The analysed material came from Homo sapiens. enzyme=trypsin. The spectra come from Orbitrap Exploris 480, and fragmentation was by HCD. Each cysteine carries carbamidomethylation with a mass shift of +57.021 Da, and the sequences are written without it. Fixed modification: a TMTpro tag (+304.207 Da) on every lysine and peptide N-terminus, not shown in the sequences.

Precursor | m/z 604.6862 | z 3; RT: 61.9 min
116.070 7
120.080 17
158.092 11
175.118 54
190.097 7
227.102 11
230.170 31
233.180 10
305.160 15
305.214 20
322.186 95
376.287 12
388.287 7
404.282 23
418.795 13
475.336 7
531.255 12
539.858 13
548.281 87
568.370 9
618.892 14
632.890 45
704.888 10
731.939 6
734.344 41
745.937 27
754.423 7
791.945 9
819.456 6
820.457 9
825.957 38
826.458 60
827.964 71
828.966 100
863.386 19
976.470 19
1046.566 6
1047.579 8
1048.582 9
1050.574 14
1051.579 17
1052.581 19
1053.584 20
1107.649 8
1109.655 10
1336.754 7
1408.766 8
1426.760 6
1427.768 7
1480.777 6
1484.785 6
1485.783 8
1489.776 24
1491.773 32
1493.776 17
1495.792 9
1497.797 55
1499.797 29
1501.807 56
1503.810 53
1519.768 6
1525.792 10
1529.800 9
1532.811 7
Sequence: VKIEGEPEFR [99%]
PTMs: only the fixed ones
Calculated monoisotopic mass: 1811.0438 Da
Error: -3.9 ppm
Matched intensity: 39%
Backbone bonds with an ion: 8 of 9
Taxon: Homo sapiens
Measured neutral mass: 1811.037 Da
Order taken from the database: P7-E8
Fragment assignments:
120.080 F immonium
158.092 y1-17
175.118 y1
305.160 y2-17
305.214 cleaved tag
322.186 y2
376.287 a1
404.282 b1
418.795 b2^2
475.336 b3^2
531.255 y4-17
539.858 b4^2
548.281 y4
568.370 b5^2
632.890 b6^2
704.888 y9^2
734.344 y6
745.937 b8^2
863.386 y7
976.470 y8
1408.766 y9